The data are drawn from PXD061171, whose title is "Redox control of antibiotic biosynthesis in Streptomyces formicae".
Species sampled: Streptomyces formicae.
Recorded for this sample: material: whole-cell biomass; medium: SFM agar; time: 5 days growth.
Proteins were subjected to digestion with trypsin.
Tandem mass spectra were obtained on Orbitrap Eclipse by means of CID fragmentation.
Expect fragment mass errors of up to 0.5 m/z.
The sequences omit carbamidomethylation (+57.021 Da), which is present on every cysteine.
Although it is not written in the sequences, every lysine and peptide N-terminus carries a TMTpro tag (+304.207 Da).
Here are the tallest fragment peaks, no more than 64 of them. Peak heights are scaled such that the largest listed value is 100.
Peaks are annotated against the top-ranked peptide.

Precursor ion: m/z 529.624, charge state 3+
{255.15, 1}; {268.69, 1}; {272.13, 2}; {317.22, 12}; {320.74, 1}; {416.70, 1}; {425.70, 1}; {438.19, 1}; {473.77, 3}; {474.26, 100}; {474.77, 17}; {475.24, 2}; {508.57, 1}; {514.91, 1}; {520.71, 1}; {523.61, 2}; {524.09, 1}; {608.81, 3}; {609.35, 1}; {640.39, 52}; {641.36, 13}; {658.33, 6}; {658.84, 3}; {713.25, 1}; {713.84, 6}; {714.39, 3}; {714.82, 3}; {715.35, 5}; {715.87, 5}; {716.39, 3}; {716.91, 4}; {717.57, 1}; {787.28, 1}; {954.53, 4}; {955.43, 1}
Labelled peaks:
640.39  y6
954.53  y9 +AQD
317.22  b3²⁺ +RGD
474.26  b6²⁺ +AQD
608.81  b9²⁺ +PTA
658.33  b10²⁺ +V
641.36  y6 M+1
955.43  y9 M+1
Rank 1: RGDAQDPTAVPR
Confidence in the match: 0.90
Mods: only the fixed ones; Formula: C60[13C]7H112N20[15N]2O22; Monoisotopic mass: 1585.8497 Da; Backbone bonds with an ion: 4 of 11; Protein's organism: Streptomyces formicae; Measured neutral mass: 1585.850 Da; Order taken from the database: R1-D3, A4-D6, P7-A9, P11-R12